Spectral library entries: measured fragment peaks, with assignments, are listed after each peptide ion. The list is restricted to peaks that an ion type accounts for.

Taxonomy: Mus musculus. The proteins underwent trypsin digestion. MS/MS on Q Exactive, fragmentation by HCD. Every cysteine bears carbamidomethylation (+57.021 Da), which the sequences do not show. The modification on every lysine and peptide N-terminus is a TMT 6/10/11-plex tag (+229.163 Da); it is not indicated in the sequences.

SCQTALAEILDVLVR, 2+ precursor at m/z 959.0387
158.09 (10) = y1-NH3
175.12 (49) = y1
185.13 (3) = int(AL)
185.17 (6) = int(VL-CO)
201.09 (8) = int(AE)
213.16 (8) = int(VL)
230.17 (58) = cleaved tag
257.16 (14) = y2-NH3
274.19 (6) = y2
289.21 (10) = a1
314.17 (3) = int(LAE)
317.20 (19) = b1
328.19 (6) = int(LDV)
342.20 (7) = int(ILD)
370.24 (6) = y3-NH3
387.27 (6) = y3
449.24 (12) = a2
469.31 (3) = y4-NH3
477.23 (17) = b2
486.34 (100) = y4
577.30 (17) = a3
601.37 (3) = y5
605.29 (20) = b3
678.35 (13) = a4
688.33 (5) = b4-H2O
706.34 (26) = b4
749.38 (7) = a5
759.37 (6) = b5-H2O
777.38 (35) = b5
827.53 (11) = y7
862.46 (3) = a6
890.46 (33) = b6
950.53 (11) = precursor-NH3++
956.59 (5) = y8
961.50 (23) = b7
1027.62 (11) = y9
1028.62 (11) = y9 M+1
1090.54 (32) = b8
1140.70 (8) = y10
1203.62 (8) = b9
1211.74 (10) = y11
1312.79 (7) = y12
1431.73 (9) = b11
Estimated probability: 0.99

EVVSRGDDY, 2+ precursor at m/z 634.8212
136.08 (31) = immonium Y
182.08 (18) = y1
230.17 (63) = cleaved tag
297.11 (13) = y2
331.22 (27) = a1
359.21 (67) = b1
400.75 (18) = b5++
430.29 (12) = a2
458.28 (73) = b2
486.77 (93) = b7++
529.36 (10) = a3
544.28 (100) = b8++
557.35 (71) = b3
644.38 (22) = b4
783.46 (14) = b5-NH3
910.43 (17) = y8
Estimated probability: 0.99

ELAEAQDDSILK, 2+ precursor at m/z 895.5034
185.13 (2) = int(LA)
201.09 (2) = int(AE)
230.17 (100) = cleaved tag
331.22 (36) = a1
359.21 (90) = b1
359.25 (3) = y1-NH3
376.28 (71) = y1
444.30 (17) = a2
472.30 (60) = b2
489.36 (45) = y2
515.34 (7) = a3
543.33 (41) = b3
602.44 (7) = y3
644.38 (13) = a4
672.38 (50) = b4
689.48 (46) = y4
743.41 (21) = b5
804.50 (17) = y5
843.47 (3) = a6
871.47 (10) = b6
886.50 (4) = precursor-H2O++
919.53 (9) = y6
986.50 (17) = b7
1030.57 (3) = y7-NH3
1047.59 (7) = y7
1101.53 (19) = b8
1118.63 (9) = y8
1170.55 (4) = b9-H2O
1188.56 (10) = b9
1247.66 (4) = y9
1273.65 (2) = a10
1283.63 (4) = b10-H2O
1301.65 (4) = b10
1318.70 (5) = y10
1414.73 (4) = b11
1431.79 (2) = y11
1432.79 (2) = y11 M+1
Estimated probability: 0.99

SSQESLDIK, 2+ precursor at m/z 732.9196
102.06 (3) = immonium E
216.10 (2) = int(SQ)
230.17 (100) = cleaved tag
289.21 (10) = a1
317.20 (20) = b1
376.24 (4) = a2
376.28 (47) = y1
404.23 (12) = b2
489.36 (73) = y2
504.30 (9) = a3
532.29 (15) = b3
604.39 (14) = y3
633.34 (11) = a4
661.33 (18) = b4
717.47 (5) = y4
720.37 (2) = a5
723.91 (6) = precursor-H2O++
748.37 (9) = b5
804.50 (9) = y5
861.45 (7) = b6
933.54 (3) = y6
958.48 (2) = b7-H2O
976.48 (49) = b7
1089.57 (3) = b8
1148.64 (2) = y8
Estimated probability: 0.99